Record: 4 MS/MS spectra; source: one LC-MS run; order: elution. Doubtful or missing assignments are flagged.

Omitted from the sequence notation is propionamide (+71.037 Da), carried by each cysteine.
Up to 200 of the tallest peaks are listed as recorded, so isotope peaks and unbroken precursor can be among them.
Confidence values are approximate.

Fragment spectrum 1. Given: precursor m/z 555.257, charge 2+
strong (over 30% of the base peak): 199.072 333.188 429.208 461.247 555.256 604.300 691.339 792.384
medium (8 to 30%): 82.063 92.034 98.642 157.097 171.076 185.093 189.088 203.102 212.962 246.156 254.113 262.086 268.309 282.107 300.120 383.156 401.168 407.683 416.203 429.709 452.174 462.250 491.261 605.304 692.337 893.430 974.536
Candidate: unidentified

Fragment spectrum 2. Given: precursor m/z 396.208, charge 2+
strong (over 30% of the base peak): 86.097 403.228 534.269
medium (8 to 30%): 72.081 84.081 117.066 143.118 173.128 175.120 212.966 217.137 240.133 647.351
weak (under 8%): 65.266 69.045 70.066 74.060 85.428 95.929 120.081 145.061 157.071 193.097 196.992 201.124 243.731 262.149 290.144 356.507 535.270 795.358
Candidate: GSIMLDR (0.90)
Modified residues: none
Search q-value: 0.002
Protein match: Electrogenic sodium bicarbonate cotransporter 1 (SLC4A4, Q9GL77)
Ions assigned: imm(L/I) at 86.097, a2 at 117.066, b2 at 145.061, int SI-CO at 173.128, y1 at 175.120, int SI at 201.124, b3-H2O at 240.133, y2 at 290.144, y3 at 403.228, y4 at 534.269, y4 13C at 535.270, y5 at 647.351

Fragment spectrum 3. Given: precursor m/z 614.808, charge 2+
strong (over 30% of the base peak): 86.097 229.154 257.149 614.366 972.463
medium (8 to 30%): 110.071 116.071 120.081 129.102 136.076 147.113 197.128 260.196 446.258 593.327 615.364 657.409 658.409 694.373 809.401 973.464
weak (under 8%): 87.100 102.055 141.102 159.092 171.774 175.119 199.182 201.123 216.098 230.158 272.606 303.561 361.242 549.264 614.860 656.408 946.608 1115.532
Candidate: unassigned

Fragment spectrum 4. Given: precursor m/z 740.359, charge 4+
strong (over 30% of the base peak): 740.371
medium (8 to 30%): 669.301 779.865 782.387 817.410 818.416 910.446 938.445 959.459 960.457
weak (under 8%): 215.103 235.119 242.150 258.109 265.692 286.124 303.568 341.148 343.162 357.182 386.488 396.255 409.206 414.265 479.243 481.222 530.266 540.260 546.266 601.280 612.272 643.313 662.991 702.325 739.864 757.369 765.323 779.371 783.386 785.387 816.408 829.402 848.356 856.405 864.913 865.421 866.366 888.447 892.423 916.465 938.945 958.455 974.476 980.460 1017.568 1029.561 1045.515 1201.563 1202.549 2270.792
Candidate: no confident match

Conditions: The biological material was derived from Bos taurus. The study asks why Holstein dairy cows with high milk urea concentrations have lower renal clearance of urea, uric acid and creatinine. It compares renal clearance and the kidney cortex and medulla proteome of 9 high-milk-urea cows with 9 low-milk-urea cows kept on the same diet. Recorded for this sample: strain: German Holstein; material: kidney cortex and medulla; medium: total mixed ration, 15% crude protein. Protease used: trypsin. Tandem mass spectra were obtained on Q Exactive HF.